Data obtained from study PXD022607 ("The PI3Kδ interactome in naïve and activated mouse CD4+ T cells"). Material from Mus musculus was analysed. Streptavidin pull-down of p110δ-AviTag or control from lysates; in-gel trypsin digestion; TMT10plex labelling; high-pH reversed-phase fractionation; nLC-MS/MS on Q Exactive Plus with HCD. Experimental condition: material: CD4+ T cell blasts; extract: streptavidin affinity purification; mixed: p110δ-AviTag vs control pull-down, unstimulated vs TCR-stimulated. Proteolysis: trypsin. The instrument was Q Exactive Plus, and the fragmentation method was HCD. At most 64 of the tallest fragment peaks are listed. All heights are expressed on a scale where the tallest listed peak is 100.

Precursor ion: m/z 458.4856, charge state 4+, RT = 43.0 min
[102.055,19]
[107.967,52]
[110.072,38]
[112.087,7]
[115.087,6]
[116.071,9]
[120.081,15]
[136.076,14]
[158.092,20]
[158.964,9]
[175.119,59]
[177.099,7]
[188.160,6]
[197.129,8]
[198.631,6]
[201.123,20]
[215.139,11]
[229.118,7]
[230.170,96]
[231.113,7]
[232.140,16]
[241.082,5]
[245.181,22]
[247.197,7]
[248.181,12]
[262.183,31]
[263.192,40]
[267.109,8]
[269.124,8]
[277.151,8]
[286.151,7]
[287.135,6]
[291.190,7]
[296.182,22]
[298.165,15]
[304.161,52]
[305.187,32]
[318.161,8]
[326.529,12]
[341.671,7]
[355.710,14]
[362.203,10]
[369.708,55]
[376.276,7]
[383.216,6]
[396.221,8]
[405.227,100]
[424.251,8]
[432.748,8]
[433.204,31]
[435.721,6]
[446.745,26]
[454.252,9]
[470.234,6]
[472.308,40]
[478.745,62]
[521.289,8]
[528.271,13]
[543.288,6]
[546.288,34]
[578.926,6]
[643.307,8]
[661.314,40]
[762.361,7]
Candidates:
1. NK(tmt)HEAM(ox)ITDLEER, 99%
Mods: a TMT 6/10/11-plex tag on K2 and oxidation on M6
Elemental formula: C73[13C]4H128N21[15N]O27S
Calculated monoisotopic mass: 1829.9145 Da
Error: -0.6 ppm
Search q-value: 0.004
Species: Mus musculus
Annotation:
y1: 175.12
y2: 304.16
y3: 433.20
y4: 546.29
y5: 661.31
y6: 762.36
b2: 472.31
b3++: 305.19
b4++: 369.71
b5++: 405.23
b6++: 478.75
y1-NH3: 158.09
y2-H2O: 286.15
y2-NH3: 287.14
y5-H2O: 643.31
b3-H2O++: 296.18
b5-H2O++: 396.22
b6-NH3++: 470.23
internal IT-H2O: 197.13
internal DL-CO: 201.12
internal IT: 215.14
internal DL: 229.12
internal HE: 267.11
immonium E: 102.06
immonium H: 110.07
immonium R-NH3: 112.09
intact tag: 230.17